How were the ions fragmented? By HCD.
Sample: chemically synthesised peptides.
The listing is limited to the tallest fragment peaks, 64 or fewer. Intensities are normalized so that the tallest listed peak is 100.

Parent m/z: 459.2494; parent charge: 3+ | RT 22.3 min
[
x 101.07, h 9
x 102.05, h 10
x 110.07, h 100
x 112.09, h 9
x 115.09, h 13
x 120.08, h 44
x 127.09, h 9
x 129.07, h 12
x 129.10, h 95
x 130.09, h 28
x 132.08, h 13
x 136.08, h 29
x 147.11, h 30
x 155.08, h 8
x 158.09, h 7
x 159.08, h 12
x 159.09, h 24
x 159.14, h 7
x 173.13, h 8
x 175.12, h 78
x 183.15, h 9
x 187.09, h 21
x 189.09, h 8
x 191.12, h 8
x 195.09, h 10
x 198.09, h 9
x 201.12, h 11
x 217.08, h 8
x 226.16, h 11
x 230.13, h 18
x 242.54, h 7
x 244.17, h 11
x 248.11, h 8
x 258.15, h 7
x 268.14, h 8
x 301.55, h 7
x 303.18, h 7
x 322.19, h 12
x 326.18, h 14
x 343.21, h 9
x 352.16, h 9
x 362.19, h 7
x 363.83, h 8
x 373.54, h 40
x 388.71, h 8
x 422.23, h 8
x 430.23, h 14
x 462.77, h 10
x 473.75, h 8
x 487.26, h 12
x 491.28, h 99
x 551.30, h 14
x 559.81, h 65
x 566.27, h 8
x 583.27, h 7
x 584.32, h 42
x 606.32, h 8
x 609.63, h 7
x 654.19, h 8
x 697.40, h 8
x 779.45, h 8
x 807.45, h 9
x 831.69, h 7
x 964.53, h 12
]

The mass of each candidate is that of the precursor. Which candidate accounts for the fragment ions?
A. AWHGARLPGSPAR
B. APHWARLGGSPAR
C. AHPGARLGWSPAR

A fits best. Totals of matched b and y ions: 9 for A, 4 for B and 4 for C.

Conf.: very strong
Ion assignments: internal-GA-CO 101.07; imm. H 110.07; imm. R-NH3 112.09; internal-PG-CO 127.09; internal-GA 129.07; internal-PG 155.08; y(1)-NH3 158.09; imm. W 159.09; y(1) 175.12; b(3)-H2O++ 189.09; internal-HG 195.09; a(2) 230.13; y(3)-NH3 326.18; y(3) 343.21; y(11)+++ 373.54; internal-HGAR 422.23; y(9)++ 462.77; b(9)++ 473.75; y(5) 487.26; y(10)++ 491.28; y(11)-NH3++ 551.30; y(11)++ 559.81; y(6) 584.32; y(7) 697.40; y(10)-NH3 964.53